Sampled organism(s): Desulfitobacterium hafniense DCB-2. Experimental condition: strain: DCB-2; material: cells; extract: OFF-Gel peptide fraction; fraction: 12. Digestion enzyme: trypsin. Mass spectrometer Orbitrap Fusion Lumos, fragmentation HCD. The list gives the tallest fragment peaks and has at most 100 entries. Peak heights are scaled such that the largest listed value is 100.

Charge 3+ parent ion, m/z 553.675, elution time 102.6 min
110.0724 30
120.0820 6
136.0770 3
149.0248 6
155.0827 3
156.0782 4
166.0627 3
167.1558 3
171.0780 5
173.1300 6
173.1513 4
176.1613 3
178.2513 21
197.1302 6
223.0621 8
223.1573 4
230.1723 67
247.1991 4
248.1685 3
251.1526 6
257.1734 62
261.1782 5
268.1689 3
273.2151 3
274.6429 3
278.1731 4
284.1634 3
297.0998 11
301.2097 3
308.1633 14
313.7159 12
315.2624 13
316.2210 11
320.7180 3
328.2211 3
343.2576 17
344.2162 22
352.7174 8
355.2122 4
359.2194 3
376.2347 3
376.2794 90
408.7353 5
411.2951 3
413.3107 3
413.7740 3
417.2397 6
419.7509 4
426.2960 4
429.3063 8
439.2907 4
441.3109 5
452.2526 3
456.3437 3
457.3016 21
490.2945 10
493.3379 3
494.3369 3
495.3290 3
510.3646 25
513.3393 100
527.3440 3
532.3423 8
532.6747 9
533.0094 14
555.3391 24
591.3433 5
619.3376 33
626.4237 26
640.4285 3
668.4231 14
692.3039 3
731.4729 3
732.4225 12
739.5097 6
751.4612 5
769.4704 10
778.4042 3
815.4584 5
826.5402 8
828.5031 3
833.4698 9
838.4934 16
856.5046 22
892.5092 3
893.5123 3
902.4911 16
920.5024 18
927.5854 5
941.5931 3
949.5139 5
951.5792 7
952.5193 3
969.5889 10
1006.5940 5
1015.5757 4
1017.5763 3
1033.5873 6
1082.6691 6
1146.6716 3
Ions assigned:
- y1+ +K[+229.1629], 376.28
- y2+ +H, 513.34
- y2++, 257.17
- y3+ +L, 626.42
- y3++, 313.72
- y4+ +L, 739.51
- y5+ +S, 826.54
- y5++, 413.77
- y6+ +T, 927.59
- b1+ +[+229.1629]-L, 343.26
- b2+ +M[+15.9949], 490.29
- b3+ +E, 619.34
- b4+ +I, 732.42
- b5+ +T, 833.47
- b6+ +S, 920.50
- b7+ +L, 1033.59
- b8+ +L, 1146.67
- y2-H2O+, 495.33
- b2-CH4SO+, 426.30
- b3-CH4SO+, 555.34
- b4-CH4SO+, 668.42
- b5-CH4SO+, 769.47
- b5-H2O+, 815.46
- b6-CH4SO+, 856.50
- b6-H2O+, 902.49
- b7-CH4SO+, 969.59
- b7-H2O+, 1015.58
- b8-CH4SO+, 1082.67
- a1+, 315.26
- a3+, 591.34
- a6+, 892.51
- precursor-CH4SO+++, 532.34
- int LH-CO, 223.16
- int LH, 251.15
- H immonium, 110.07
- whole tag, 230.17
- precursor-CH4SO+++ isotope, 532.67
- precursor-CH4SO+++ 2nd isotope, 533.01
Proposed peptides:
1. [+229.1629]-LM[+15.9949]EITSLLHK[+229.1629] | 99%
Modified residues: a TMT 6/10/11-plex tag on the N-terminus, oxidation on M2 and a TMT 6/10/11-plex tag on K10; Calculated monoisotopic mass: 1657.9843 Da; Matched intensity: 66%; Bonds covered: 9 of 9; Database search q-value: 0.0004; From protein: PRC-barrel domain-containing protein (Dhaf_3061, B8G023); Taxon: Desulfitobacterium hafniense; Neutral mass: 1658.003 Da; Residues the ladder does not order: none